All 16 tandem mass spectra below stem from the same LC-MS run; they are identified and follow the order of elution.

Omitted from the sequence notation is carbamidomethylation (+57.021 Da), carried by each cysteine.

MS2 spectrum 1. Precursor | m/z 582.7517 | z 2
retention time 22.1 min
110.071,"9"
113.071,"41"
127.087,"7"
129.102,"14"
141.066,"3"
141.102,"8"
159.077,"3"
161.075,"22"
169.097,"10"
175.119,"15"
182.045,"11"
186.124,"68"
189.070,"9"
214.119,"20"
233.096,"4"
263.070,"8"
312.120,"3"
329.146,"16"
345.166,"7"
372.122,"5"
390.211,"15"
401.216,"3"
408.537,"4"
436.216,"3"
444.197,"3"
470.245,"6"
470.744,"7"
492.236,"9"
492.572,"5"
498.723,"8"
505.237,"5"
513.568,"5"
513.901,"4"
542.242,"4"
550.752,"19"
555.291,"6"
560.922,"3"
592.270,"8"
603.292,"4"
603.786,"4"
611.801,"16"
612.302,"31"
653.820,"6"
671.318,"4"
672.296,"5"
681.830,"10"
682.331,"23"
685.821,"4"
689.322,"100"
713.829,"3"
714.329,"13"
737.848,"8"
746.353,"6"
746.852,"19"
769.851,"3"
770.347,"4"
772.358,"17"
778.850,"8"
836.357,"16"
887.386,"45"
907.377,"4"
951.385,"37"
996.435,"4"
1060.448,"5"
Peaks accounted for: 175.12 y_1; 186.12 a_2; 214.12 b_2; 312.12 b_3-NH3; 329.15 b_3; 345.17 y_6++; 390.21 y_3; 505.24 y_4; 550.75 p-CH4SO++; 592.27 y_5; 671.32 y_6-H2O; 672.30 y_6-NH3; 689.32 y_6; 772.36 y_7-CH4SO; 836.36 y_7; 887.39 y_8-CH4SO; 951.39 y_8
Ranking:
1. NVDM(ox)PSDSQR - 99%
Monoisotopic mass: 1163.4877 Da; Protein: N-acetyltaurine hydrolase (pter, Q0P3Z2); Taxon: Danio rerio; Observed mass: 1163.489 Da; Stretches of unproven order: N1-V2, S8-Q9

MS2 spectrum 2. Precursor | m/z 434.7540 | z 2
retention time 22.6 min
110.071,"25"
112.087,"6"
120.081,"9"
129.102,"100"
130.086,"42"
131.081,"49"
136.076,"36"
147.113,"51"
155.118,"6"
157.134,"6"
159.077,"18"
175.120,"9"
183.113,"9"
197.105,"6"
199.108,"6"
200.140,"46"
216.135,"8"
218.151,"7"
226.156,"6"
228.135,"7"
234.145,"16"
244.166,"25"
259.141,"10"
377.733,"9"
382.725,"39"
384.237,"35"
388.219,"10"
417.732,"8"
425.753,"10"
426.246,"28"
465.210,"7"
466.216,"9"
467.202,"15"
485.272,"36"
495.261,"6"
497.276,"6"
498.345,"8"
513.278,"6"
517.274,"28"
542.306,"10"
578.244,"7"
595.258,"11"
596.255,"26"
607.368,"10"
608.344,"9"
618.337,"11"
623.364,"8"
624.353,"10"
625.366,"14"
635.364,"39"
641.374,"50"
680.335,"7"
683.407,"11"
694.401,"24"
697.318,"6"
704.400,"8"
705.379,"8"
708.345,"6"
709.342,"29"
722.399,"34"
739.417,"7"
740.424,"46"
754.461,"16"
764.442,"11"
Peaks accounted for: 112.09 immonium R-NH3; 129.10 y_1-H2O; 130.09 y_1-NH3; 147.11 y_1; 200.14 a_2; 216.14 y_2-H2O; 228.14 b_2; 234.15 y_2; 377.73 y_7++; 384.24 b_3; 388.22 y_4; 425.75 p-H2O++; 426.25 p-NH3++; 485.27 y_5; 607.37 a_6; 618.34 b_6-NH3; 623.36 y_6-H2O; 624.35 y_6-NH3; 635.36 b_6; 641.37 y_6; 694.40 a_7; 705.38 b_7-NH3; 722.40 b_7; 754.46 y_7
Ranking:
1. NLRPPGSK - 99%
Monoisotopic mass: 867.4926 Da; Protein: Very-long-chain enoyl-CoA reductase (tecrb, A0A8M9QLQ8); Taxon: Danio rerio; Observed mass: 867.493 Da; Stretches of unproven order: P5-G6

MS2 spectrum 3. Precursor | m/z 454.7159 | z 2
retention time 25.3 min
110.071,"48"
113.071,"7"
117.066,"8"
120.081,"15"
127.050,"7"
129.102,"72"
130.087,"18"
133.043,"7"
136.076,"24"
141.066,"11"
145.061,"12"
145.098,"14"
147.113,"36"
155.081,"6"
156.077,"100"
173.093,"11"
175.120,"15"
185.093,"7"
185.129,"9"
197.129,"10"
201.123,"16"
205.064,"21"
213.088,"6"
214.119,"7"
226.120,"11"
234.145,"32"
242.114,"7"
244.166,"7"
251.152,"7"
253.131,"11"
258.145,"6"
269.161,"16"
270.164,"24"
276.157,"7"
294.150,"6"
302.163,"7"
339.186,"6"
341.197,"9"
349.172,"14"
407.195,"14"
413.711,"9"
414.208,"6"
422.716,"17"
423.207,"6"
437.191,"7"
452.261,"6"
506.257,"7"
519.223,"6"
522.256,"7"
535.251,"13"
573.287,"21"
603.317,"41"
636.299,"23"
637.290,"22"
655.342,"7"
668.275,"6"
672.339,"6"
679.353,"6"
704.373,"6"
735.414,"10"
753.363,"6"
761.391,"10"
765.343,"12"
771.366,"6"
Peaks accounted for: 129.10 y_1-H2O; 130.09 y_1-NH3; 141.07 b_2-CH4SO; 147.11 y_1; 205.06 b_2; 242.11 b_3-CH4SO; 258.15 y_2-H2O; 276.16 y_2; 302.16 y_5++; 407.20 y_3; 422.72 p-CH4SO++; 506.26 y_4; 603.32 y_5; 704.37 y_6; 761.39 y_7
Ranking:
1. M(ox)GTPVMEK - 99%
Monoisotopic mass: 907.4143 Da; Protein: phosphoenolpyruvate carboxykinase (GTP) (pck2, Q6P3H6); Taxon: Danio rerio; Observed mass: 907.417 Da; Stretches of unproven order: none

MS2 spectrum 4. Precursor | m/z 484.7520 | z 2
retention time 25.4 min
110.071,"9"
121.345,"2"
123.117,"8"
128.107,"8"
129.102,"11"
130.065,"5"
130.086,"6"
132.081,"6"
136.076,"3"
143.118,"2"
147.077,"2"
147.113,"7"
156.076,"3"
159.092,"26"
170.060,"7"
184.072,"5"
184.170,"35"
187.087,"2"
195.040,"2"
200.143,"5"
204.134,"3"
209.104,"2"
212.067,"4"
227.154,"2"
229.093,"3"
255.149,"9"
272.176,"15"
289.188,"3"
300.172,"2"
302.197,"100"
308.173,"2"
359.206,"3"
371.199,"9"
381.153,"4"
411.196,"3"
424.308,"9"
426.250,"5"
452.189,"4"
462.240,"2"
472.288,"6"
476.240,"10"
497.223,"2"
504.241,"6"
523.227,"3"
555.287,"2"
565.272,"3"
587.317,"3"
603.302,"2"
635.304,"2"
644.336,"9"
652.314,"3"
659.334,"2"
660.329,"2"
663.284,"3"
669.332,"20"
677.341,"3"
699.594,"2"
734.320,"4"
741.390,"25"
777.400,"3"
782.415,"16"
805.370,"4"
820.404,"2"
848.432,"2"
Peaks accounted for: 110.07 immonium H; 129.10 y_1-H2O; 130.09 y_1-NH3; 147.11 y_1; 159.09 immonium W; 272.18 a_2; 289.19 y_3; 300.17 b_2; 381.15 int NEH; 426.25 y_4; 452.19 int NEHA; 476.24 p-NH3++; 555.29 y_5; 663.28 b_5-NH3; 669.33 y_6; 734.32 b_6-NH3; 782.42 y_7; 805.37 b_7-NH3
Ranking:
1. WLNEHAAK - 99%
Monoisotopic mass: 967.4876 Da; Protein: adenosylhomocysteinase (ahcy, Q803T5); Taxon: Danio rerio; Observed mass: 967.489 Da; Stretches of unproven order: none

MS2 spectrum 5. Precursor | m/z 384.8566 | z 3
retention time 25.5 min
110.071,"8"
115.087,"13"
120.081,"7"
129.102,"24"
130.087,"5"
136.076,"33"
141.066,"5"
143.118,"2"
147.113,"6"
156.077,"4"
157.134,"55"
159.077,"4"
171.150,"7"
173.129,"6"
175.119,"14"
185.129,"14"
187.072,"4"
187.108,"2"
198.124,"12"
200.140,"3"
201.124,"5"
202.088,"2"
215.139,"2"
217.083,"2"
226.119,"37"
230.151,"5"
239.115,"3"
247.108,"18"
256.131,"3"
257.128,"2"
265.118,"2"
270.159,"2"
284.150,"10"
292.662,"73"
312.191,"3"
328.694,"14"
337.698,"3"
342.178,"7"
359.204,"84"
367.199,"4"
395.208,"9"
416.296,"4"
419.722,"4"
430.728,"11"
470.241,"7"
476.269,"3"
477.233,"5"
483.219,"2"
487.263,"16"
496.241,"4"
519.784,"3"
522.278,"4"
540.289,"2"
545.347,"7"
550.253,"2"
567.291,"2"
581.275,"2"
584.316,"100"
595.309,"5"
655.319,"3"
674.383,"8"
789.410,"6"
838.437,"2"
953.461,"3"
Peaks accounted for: 129.10 y_1-H2O; 130.09 y_1-NH3; 136.08 immonium Y; 147.11 y_1; 200.14 y_3-NH3++; 265.12 a_2; 328.69 y_5-H2O++; 337.70 y_5++; 395.21 y_6++; 416.30 y_3; 430.73 y_7++; 545.35 y_4; 674.38 y_5; 789.41 y_6
Ranking:
1. EYADEELRK - 99%
Monoisotopic mass: 1151.5459 Da; Protein: LOC571647 protein (mhc1zja, A7MBX5); Taxon: Danio rerio; Observed mass: 1151.548 Da; Stretches of unproven order: E1-Y2, L7-R8

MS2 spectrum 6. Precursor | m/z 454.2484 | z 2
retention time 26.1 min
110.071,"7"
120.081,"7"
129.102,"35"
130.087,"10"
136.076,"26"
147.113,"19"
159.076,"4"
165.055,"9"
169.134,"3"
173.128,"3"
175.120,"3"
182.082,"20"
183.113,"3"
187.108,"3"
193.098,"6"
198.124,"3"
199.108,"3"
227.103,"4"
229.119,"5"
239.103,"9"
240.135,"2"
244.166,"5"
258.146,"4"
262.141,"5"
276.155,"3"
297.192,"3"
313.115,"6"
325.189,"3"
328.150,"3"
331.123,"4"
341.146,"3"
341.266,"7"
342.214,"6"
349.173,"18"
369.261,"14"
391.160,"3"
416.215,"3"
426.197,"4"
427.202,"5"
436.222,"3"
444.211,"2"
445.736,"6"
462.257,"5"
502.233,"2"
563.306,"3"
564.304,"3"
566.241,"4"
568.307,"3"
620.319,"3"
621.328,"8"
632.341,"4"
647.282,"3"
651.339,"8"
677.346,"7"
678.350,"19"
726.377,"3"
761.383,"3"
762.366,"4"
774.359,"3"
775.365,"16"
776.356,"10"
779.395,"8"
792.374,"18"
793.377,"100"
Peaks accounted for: 120.08 immonium F; 129.10 y_1-H2O; 130.09 y_1-NH3; 147.11 y_1; 240.14 b_2-NH3; 258.15 y_2-H2O; 276.16 y_2; 445.74 p-NH3++; 502.23 b_4-NH3; 632.34 b_5; 651.34 y_5; 761.38 b_6; 762.37 y_6-NH3; 779.40 y_6
Ranking:
1. KQDFLEK - 95%
Monoisotopic mass: 906.4811 Da; Observed mass: 906.482 Da; Stretches of unproven order: D3-L5

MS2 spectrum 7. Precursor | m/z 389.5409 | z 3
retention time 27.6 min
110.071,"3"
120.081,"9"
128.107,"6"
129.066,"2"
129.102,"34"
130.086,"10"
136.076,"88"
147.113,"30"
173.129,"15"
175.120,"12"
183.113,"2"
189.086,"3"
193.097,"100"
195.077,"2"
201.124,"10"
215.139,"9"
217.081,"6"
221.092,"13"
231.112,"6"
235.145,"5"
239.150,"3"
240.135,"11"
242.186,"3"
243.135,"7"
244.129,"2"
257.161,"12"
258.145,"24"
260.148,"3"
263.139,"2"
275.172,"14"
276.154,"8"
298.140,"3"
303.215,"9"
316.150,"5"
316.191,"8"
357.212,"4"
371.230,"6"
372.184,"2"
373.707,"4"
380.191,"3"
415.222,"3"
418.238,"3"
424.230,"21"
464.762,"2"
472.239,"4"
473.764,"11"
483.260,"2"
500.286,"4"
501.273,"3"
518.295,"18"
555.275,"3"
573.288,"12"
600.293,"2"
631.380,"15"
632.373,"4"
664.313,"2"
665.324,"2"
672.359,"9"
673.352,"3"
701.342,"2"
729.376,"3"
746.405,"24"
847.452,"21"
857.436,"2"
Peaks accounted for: 129.10 y_1-H2O; 130.09 y_1-NH3; 136.08 immonium Y; 147.11 y_1; 173.13 int VT-CO; 183.11 int VT-H2O; 189.09 int TD-CO; 193.10 a_2; 201.12 int VT; 217.08 int TD; 221.09 b_2; 235.15 int YV-CO; 242.19 int IK; 244.13 int KD; 257.16 y_2-H2O; 258.15 y_2-NH3; 263.14 int YV; 275.17 y_2; 298.14 int VTD-H2O; 316.15 int VTD; 316.19 y_5++; 357.21 int DIK; 372.18 y_3-H2O; 373.71 y_6++; 415.22 y_7-H2O++; 424.23 y_7++; 464.76 y_8-H2O++; 472.24 int DIKD; 473.76 y_8++; 500.29 y_4-H2O; 501.27 y_4-NH3; 518.30 y_4; 631.38 y_5; 729.38 y_6-NH3; 746.41 y_6; 847.45 y_7
Ranking:
1. GYVTDIKDQK - 99%
Monoisotopic mass: 1165.5979 Da; Protein: Cathepsin L.1 isoform X1 (ctsl.1, A0A8M2B577); Taxon: Danio rerio; Observed mass: 1165.601 Da; Stretches of unproven order: G1-Y2, K7-D8

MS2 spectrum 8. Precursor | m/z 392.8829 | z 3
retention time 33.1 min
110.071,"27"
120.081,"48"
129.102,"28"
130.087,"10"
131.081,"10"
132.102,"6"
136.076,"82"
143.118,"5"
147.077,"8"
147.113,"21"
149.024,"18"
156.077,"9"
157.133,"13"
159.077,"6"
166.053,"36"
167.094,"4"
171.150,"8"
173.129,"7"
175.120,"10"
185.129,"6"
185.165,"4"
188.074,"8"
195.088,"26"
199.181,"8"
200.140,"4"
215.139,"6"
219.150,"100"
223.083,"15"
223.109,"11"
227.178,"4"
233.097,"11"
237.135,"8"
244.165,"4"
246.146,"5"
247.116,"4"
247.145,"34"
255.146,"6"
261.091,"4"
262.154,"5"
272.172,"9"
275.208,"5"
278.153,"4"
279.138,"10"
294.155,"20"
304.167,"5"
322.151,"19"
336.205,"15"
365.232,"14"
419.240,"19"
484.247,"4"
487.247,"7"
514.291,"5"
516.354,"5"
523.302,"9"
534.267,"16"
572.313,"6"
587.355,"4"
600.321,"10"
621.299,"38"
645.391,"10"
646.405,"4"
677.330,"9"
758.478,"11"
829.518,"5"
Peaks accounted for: 129.10 y_1-H2O; 130.09 y_1-NH3; 147.11 y_1; 233.10 a_2; 261.09 b_2; 275.21 y_2; 514.29 y_9-H2O++; 516.35 y_4; 523.30 y_9++; 645.39 y_5; 758.48 y_6; 829.52 y_7
Ranking:
1. MESALEQIKK - 90%
Monoisotopic mass: 1175.6220 Da; Protein: Transaldolase (taldo1, Q6P6Y0); Taxon: Danio rerio; Observed mass: 1175.627 Da; Stretches of unproven order: Q7-I8

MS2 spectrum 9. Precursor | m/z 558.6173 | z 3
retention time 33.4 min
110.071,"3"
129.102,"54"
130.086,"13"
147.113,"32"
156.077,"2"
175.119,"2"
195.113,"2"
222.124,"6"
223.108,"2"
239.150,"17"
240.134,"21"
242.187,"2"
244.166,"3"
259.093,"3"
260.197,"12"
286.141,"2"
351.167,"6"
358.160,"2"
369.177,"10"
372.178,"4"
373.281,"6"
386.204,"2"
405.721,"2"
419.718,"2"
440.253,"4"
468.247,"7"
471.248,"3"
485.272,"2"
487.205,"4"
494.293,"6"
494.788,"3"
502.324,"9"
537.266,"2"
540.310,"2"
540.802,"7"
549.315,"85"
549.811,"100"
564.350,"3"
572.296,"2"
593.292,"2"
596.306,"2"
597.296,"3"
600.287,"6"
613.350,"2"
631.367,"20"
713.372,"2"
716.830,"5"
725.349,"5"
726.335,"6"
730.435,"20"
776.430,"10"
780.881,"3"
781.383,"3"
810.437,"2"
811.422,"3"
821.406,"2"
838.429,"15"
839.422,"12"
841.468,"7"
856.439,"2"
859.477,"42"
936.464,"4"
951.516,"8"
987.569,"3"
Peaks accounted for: 110.07 immonium H; 175.12 y_1; 242.19 b_2; 537.27 y_8++; 564.35 y_4; 716.83 y_11++; 776.43 y_6; 780.88 y_12++; 781.38 y_12++ 13C; 936.46 y_7
Ranking:
1. IKTEEHCPDYIIR - 90%
Monoisotopic mass: 1672.8243 Da; Protein: Receptor-type tyrosine-protein phosphatase C isoform X1 (ptprc, A0AC58II58); Taxon: Danio rerio; Observed mass: 1672.830 Da; Stretches of unproven order: T3-E5, P8-D9, Y10-I12
Probably mixed in: QKEVEELIK/2 at m/z 558.32, with 147.11 y_1; 260.20 y_2; 373.28 y_3; 386.20 b_3; 485.27 b_4; 502.32 y_4; 631.37 y_5; 730.44 y_6; 856.44 b_7; 859.48 y_7; 987.57 y_8

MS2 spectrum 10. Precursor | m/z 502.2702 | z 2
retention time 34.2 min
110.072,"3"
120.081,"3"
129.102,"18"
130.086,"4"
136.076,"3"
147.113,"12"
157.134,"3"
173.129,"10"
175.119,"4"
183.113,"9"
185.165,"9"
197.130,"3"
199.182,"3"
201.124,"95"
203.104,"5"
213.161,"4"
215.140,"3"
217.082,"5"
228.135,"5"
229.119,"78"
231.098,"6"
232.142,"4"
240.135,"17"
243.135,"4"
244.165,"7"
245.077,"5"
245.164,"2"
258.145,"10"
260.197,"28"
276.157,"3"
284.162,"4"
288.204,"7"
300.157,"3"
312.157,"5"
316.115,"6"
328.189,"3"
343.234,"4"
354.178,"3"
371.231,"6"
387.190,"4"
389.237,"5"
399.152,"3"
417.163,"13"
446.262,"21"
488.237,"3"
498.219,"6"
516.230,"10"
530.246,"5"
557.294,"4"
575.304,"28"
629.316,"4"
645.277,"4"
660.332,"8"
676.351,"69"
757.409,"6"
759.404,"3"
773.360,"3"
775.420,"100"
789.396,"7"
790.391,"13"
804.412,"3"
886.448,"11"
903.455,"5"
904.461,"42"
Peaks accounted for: 129.10 y_1-H2O; 130.09 y_1-NH3; 147.11 y_1; 201.12 a_2; 203.10 int TE-CO; 215.14 int EI-CO; 229.12 b_2; 231.10 int TE; 243.14 int EI; 260.20 y_2; 300.16 int GEI; 316.12 int EGE; 328.19 b_3; 371.23 y_3-H2O; 387.19 int VTEG; 389.24 y_3; 417.16 int TEGE; 446.26 y_4; 557.29 y_5-H2O; 575.30 y_5; 676.35 y_6; 757.41 y_7-H2O; 775.42 y_7; 886.45 y_8-H2O; 904.46 y_8
Ranking:
1. VEVTEGEIK - 99%
Monoisotopic mass: 1002.5233 Da; Protein: Acyl-CoA thioesterase 19 (acot19, Q5U3W6); Taxon: Danio rerio; Observed mass: 1002.526 Da; Stretches of unproven order: none

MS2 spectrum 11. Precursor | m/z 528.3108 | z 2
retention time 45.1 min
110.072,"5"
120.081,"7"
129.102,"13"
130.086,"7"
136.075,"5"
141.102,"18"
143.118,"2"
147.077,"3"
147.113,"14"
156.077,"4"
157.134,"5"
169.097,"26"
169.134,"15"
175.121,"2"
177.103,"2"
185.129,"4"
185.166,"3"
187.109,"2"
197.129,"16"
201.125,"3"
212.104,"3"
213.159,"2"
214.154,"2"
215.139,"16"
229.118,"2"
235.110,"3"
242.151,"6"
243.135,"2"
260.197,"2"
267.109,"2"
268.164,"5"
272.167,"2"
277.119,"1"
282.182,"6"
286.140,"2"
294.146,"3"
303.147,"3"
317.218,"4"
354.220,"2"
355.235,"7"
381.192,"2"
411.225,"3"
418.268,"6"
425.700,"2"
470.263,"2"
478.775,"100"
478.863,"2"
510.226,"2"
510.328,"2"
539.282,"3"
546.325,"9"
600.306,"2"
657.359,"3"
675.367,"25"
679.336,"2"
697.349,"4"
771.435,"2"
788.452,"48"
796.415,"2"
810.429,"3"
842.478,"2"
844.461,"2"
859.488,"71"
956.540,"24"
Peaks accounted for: 129.10 y_1-H2O; 130.09 y_1-NH3; 141.10 int PA-CO; 147.11 y_1; 157.13 int AL-CO; 169.10 int PA; 169.13 a_2; 185.13 int AL; 197.13 b_2; 215.14 int LE-CO; 243.14 int LE; 260.20 y_2; 268.16 b_3; 282.18 int PAL; 317.22 y_3; 411.23 int PALE; 418.27 y_4; 470.26 y_9-NH3++; 478.78 y_9++; 539.28 int PALEQ; 546.33 y_5; 657.36 y_6-H2O; 675.37 y_6; 788.45 y_7; 796.42 b_8; 859.49 y_8; 956.54 y_9
Ranking:
1. VPALEQTGIK - 99%
Monoisotopic mass: 1054.6023 Da; Protein: Sarcosine dehydrogenase, mitochondrial isoform X1 (sardh, A0AC58GJ37); Taxon: Danio rerio; Observed mass: 1054.607 Da; Stretches of unproven order: none

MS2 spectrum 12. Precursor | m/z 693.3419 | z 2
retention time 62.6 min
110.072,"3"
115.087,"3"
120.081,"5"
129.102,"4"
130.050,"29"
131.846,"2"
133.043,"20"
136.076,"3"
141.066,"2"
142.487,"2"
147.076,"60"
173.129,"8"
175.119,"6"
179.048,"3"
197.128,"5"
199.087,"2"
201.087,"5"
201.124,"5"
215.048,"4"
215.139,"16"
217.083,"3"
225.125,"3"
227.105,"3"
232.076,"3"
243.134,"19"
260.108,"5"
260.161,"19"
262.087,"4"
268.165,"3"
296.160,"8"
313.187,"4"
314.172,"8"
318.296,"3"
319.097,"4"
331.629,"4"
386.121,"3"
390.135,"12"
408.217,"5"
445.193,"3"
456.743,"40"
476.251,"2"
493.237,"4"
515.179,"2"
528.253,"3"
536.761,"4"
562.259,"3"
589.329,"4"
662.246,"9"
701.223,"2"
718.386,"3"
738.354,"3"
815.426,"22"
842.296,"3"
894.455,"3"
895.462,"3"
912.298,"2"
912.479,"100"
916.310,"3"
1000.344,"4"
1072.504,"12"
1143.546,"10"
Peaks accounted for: 133.04 immonium C(cam); 175.12 y_1; 201.09 int AE; 215.14 a_2; 225.13 b_2-H2O; 227.11 int PE; 232.08 int AC; 243.13 b_2; 296.16 b_3-H2O; 314.17 b_3; 408.22 y_7++; 456.74 y_8++; 476.25 y_4; 536.76 y_9++; 589.33 y_5; 815.43 y_7; 912.48 y_8; 1072.50 y_9; 1143.55 y_10
Ranking:
1. ELACPPELTAER - 99%
Monoisotopic mass: 1384.6657 Da; Protein: GDH/6PGL endoplasmic bifunctional protein (h6pd, E7FGT2); Taxon: Danio rerio; Observed mass: 1384.669 Da; Stretches of unproven order: E1-L2, P6-E7, T9-E11

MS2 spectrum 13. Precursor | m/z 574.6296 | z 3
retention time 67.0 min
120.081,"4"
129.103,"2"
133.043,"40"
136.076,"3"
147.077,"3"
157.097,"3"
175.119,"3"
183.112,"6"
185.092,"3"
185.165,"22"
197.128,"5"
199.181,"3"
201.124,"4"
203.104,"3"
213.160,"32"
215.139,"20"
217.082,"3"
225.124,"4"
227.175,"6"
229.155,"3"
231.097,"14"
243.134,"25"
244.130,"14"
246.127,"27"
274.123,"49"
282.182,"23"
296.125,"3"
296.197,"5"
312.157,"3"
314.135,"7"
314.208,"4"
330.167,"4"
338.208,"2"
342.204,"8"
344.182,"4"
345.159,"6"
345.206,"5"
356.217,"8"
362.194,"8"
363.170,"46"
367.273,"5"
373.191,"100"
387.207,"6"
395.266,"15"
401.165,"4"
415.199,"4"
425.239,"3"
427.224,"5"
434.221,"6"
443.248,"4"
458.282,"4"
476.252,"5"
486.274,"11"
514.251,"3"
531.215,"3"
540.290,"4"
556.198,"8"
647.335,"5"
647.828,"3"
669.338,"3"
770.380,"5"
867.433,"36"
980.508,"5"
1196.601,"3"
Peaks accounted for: 175.12 y_1; 215.14 a_2; 225.12 b_2-H2O; 243.13 b_2; 314.21 a_3; 342.20 b_3; 434.22 y_7++; 540.29 y_4; 647.34 y_11++; 669.34 y_5; 770.38 y_6; 867.43 y_7; 980.51 y_8; 1196.60 y_10
Ranking:
1. ELVSPSELPTEEVHR - 99%
Monoisotopic mass: 1720.8632 Da; Protein: Farnesyl pyrophosphate synthase (fdps, Q4V916); Taxon: Danio rerio; Observed mass: 1720.867 Da; Stretches of unproven order: E1-L2, S6-E7, E12-H14

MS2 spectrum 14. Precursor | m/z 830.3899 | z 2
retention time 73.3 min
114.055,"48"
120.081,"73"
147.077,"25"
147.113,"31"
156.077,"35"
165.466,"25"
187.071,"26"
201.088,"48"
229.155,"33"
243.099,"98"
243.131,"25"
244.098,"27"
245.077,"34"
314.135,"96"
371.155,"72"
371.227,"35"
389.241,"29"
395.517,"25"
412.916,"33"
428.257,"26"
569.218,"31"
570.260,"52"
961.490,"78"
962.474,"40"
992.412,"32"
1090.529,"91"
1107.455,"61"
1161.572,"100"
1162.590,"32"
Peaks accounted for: 114.06 b_1; 147.11 y_1; 201.09 int EA; 243.10 b_2; 314.14 b_3; 371.16 b_4; 371.23 y_3-H2O; 389.24 y_3; 570.26 b_6; 961.49 y_8; 1090.53 y_9; 1161.57 y_10
Ranking:
1. (ac)-AEAGQAESEQDIEIK - 99%
Monoisotopic mass: 1658.7635 Da; Protein: Motile sperm domain-containing 2 (mospd2, A0A2R8QKX7); Taxon: Danio rerio; Observed mass: 1658.765 Da; Stretches of unproven order: S8-I12, E13-I14

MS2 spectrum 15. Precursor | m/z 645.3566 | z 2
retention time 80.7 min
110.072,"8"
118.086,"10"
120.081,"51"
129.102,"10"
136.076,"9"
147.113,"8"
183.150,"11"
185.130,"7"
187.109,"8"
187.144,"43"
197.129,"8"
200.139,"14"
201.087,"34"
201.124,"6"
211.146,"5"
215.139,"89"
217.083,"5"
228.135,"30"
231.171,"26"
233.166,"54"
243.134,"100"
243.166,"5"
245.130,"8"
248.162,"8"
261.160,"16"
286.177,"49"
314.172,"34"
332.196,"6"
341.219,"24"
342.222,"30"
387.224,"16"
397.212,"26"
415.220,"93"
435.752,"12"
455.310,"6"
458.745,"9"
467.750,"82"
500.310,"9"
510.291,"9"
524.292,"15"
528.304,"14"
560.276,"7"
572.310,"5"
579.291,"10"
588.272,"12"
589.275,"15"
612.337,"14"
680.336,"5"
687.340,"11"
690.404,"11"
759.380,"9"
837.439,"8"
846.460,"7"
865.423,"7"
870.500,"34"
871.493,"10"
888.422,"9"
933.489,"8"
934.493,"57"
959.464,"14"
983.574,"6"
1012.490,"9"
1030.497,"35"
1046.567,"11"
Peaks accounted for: 129.10 y_1-H2O; 147.11 y_1; 215.14 a_2; 243.13 b_2; 248.16 y_2; 286.18 y_5-H2O++; 435.75 y_8-CH4SO++; 458.75 y_8-H2O++; 467.75 y_8++; 524.29 y_9++; 588.27 int PM(ox)TEI; 687.34 int PM(ox)TEIV; 690.40 y_6; 837.44 y_7; 870.50 y_8-CH4SO; 934.49 y_8; 983.57 y_9-CH4SO
Ranking:
1. LELPM(ox)TEIVTK - 99%
Monoisotopic mass: 1288.6948 Da; Protein: E1 ubiquitin-activating enzyme (uba1, A0A8M2B975); Taxon: Danio rerio; Observed mass: 1288.699 Da; Stretches of unproven order: L1-E2, T6-V9

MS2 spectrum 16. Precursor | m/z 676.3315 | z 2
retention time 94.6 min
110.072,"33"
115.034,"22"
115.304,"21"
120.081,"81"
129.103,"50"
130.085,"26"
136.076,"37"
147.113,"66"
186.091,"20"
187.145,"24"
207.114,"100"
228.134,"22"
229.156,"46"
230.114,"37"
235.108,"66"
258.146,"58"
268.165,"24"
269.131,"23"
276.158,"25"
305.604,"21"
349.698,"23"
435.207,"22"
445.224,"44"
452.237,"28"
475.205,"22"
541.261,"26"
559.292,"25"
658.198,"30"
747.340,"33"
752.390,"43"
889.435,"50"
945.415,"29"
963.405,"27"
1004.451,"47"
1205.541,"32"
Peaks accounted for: 110.07 immonium H; 120.08 immonium F; 129.10 y_1-H2O; 130.09 y_1-NH3; 147.11 y_1; 207.11 a_2; 235.11 b_2; 258.15 y_2-H2O; 276.16 y_2; 445.22 y_7++; 747.34 b_6; 752.39 y_6; 889.44 y_7; 945.42 b_8-H2O; 963.41 b_8; 1004.45 y_8; 1205.54 b_10
Ranking:
1. SFLDHFESLEK - 99%
Monoisotopic mass: 1350.6456 Da; Protein: glutathione transferase (gstm.3, B8JIS5); Taxon: Danio rerio; Observed mass: 1350.648 Da; Stretches of unproven order: S1-F2, E7-S8

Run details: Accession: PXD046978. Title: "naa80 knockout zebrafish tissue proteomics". In terms of species, the sample is from Danio rerio. Zebrafish carrying CRISPR knockout alleles of naa80, the actin N-terminal acetyltransferase, were used to test whether Naa80 acetylates actins in vivo. Skeletal muscle, heart and gut from wild-type, heterozygous and homozygous (two allele) adult fish were analysed by shotgun proteomics to read actin N-terminal acetylation status. Enzyme used for proteolysis: trypsin. These are HCD spectra acquired on Orbitrap Exploris 480.